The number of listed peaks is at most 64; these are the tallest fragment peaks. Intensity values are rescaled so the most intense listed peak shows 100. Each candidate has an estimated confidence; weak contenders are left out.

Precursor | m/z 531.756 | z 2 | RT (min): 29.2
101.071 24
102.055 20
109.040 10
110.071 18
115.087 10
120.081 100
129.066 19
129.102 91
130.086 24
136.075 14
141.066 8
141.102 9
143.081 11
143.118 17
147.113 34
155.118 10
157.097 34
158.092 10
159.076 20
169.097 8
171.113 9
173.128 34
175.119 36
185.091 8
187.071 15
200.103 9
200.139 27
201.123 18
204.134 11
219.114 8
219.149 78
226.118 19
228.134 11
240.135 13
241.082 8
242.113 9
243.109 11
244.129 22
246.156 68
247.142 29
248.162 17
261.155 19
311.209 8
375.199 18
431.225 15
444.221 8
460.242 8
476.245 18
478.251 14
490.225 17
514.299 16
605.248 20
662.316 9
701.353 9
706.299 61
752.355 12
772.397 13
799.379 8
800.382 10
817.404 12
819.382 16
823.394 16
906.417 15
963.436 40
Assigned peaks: 175.119 [y1 +R] | 246.156 [y2 +A] | 490.225 [y4 +ED] | 605.248 [y5 +D] | 706.299 [y6 +T] | 819.382 [y7 +L] | 906.417 [y8 +S] | 963.436 [y9 +G] | 157.097 [b2 +VG] | 244.129 [b3 +S] | 158.092 [y1-NH3] | 226.118 [b3-H2O] | 129.102 [a2] | 102.055 [Imm-E]
Best hit: VGSLTDEDAR
Est. probability: 0.99
Theoretical neutral mass: 1061.4989 Da
Explained intensity: 35%
Backbone bonds with an ion: 8 of 9
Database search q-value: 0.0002
Protein match: Porphobilinogen deaminase, chloroplastic (D9Q98_004163, A0A9D4TSP1)
Position in protein: 323-332
Taxon: Chlorella vulgaris
Neutral mass: 1061.497 Da
Order not fixed by the main ion series: E7-D8

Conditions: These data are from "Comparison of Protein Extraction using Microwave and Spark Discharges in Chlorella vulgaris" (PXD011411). Biological source: Chlorella vulgaris. The study compares protein extraction from the green alga Chlorella vulgaris by classical microwave treatment and by a self-developed spark discharge (plasma), and looks at protein modifications to judge which method is gentler. Proteins were recovered from the supernatant and the pellet, processed either directly after treatment or after 2 h incubation on ice. Conditions of this sample: material: whole cells; treatment: spark discharge; extract: pellet; time: directly processed. Digested with trypsin. Precursors were fragmented using HCD; instrument: Q Exactive.